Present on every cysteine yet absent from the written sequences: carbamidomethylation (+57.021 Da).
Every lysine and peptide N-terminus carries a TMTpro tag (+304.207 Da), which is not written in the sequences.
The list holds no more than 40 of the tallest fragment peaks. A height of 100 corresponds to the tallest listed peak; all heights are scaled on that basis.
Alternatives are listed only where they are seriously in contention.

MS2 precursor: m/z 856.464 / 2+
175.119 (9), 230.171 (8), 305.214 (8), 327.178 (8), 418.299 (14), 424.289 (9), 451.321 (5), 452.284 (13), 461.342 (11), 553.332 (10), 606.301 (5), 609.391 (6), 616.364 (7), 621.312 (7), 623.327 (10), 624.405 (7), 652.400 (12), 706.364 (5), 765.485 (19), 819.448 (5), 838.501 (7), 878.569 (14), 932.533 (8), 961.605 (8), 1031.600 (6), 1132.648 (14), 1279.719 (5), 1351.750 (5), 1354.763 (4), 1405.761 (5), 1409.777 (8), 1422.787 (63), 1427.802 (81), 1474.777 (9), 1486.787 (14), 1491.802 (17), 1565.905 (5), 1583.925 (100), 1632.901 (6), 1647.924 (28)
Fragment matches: 175.119 -> y1 | 452.284 -> b1 | 553.332 -> b2 | 652.400 -> b3 | 765.485 -> b4 | 878.569 -> b5 | 623.327 -> y6-CH4SO | 961.605 -> b6-CH4SO | 424.289 -> a1 | 624.405 -> a3 | 305.214 -> cleaved tag
What it could be:
1. FTVLLM[Oxidation]PNGPM[Oxidation]R 0.99
Mods: oxidation on M6 and oxidation on M11 | Protein's organism: Homo sapiens | Observed mass: 1710.913 Da

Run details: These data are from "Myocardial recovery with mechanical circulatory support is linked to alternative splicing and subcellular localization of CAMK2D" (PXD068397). The sample was sourced from Homo sapiens. Protein cleavage by trypsin. The mass spectrometer used for acquisition was Q Exactive HF-X. Note that fragments of known charge are reported as if singly charged.